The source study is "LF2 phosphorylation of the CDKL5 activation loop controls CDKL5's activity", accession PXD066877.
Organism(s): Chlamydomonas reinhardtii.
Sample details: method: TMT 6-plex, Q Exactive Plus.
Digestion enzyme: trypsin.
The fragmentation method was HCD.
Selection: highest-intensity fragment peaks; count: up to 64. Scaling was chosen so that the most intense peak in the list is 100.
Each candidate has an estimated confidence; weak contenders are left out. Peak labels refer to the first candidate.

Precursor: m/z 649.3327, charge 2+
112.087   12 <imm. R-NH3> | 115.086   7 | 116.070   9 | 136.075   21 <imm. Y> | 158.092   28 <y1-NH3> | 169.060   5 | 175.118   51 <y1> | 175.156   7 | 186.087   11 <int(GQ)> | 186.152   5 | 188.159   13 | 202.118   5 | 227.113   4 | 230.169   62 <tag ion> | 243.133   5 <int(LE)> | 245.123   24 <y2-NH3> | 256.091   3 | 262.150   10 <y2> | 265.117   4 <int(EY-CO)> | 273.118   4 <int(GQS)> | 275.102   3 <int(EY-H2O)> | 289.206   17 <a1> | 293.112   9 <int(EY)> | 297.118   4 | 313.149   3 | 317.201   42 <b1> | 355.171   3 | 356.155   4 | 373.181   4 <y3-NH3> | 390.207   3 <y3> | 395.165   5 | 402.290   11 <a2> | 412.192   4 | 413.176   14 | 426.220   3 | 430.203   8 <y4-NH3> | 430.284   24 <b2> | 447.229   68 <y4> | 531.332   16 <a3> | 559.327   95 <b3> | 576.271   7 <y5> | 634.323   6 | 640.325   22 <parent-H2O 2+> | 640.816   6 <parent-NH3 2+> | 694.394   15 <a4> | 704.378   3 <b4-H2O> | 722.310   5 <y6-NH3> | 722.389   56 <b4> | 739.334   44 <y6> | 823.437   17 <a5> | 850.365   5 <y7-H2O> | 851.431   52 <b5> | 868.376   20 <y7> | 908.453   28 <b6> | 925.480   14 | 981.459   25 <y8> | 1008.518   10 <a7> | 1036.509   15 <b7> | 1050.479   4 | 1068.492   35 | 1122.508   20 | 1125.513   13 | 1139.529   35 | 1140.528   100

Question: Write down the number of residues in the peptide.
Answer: Residues: 9.

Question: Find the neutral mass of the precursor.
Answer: 1296.651 Da, i.e. (m/z − 1.00728) × 2.

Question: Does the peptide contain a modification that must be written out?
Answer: Yes, list a TMT 6/10/11-plex tag on the N-terminus.

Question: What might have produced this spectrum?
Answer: (tmt)-SLEYEGQSR
Estimated confidence: almost certain, 99%

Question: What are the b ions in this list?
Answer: b1, b2, b3, b4, b5, b6 and b7.

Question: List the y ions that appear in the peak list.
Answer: y1, y2, y3, y4, y5, y6, y7 and y8.

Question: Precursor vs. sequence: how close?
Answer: Taking 649.3329 as the calculated m/z, the error equals -0.3 ppm.